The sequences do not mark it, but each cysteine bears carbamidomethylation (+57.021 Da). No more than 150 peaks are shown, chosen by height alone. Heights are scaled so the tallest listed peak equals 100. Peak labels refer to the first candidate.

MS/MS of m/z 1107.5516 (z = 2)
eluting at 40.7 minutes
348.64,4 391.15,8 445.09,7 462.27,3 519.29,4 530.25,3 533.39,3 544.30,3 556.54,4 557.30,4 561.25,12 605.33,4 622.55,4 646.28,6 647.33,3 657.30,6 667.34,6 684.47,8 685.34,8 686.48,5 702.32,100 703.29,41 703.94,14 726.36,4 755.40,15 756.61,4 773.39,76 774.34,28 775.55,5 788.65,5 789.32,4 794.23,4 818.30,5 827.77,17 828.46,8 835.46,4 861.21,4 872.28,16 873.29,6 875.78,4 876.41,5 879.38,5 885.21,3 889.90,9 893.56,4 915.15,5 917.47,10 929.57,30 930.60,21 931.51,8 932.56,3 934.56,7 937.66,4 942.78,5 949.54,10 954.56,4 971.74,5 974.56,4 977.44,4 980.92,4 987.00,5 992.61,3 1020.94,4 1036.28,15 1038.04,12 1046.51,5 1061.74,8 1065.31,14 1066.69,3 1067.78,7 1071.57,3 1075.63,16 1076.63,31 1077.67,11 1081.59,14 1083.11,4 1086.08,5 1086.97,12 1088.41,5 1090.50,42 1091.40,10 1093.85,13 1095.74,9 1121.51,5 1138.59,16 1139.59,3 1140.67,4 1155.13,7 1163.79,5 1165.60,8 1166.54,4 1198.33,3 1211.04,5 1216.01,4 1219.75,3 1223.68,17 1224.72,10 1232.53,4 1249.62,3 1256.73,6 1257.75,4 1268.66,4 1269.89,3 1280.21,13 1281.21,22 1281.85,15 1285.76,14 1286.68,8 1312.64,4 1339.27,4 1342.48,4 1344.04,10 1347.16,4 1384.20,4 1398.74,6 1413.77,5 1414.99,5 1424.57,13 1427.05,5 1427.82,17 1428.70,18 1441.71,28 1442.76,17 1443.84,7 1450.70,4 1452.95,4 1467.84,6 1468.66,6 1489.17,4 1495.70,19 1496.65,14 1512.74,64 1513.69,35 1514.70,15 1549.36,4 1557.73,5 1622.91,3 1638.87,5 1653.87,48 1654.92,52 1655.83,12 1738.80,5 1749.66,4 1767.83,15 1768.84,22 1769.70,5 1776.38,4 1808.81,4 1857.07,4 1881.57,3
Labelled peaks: 605.33 y5, 702.32 y6, 773.39 y7, 929.57 y9, 1076.63 y10, 1223.68 y11, 1427.82 y13, 1653.87 y15, 827.77 y15++, 561.25 b5, 934.56 b8, 1138.59 b10, 1285.76 b11, 1441.71 b13, 1512.74 b14, 530.25 y4-H2O, 684.47 y6-H2O, 755.40 y7-H2O, 544.30 b5-NH3, 917.47 b8-NH3, 974.56 b9-NH3, 1121.51 b10-NH3, 1268.66 b11-NH3, 1495.70 b14-NH3, 533.39 a5, 1413.77 a13, 1638.87 a16, 1767.83 y16 or b17, 703.29 y6 13C, 774.34 y7 13C, 930.60 y9 13C, 1077.67 y10 13C, 1139.59 b10 13C, 1224.72 y11 13C, 1286.68 b11 13C, 1428.70 y13 13C, 1442.76 b13 13C, 1496.65 b14-NH3 13C, 1513.69 b14 13C, 1654.92 y15 13C
Candidates, best first:
- LYAVNPEFGFFGVAPGTNWK: 99%
Precursor error: -2.7 ppm
Matched intensity: 53%
Protein match: Phosphoenolpyruvate carboxykinase [GTP] (pckG, P9WIH3)
Observed mass: 2213.089 Da
Order taken from the database: L1-N5, P6-E7, G12-V13, G16-K20

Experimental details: Sample origin: Mycobacterium tuberculosis variant bovis BCG. Conditions of this sample: strain: BCG; material: membrane vesicles; extract: SDS-PAGE in-gel tryptic digest. The peptides come from proteins digested with trypsin. Spectra from LTQ Orbitrap Velos Pro. MS2 resolution: low (0.5 m/z tolerance).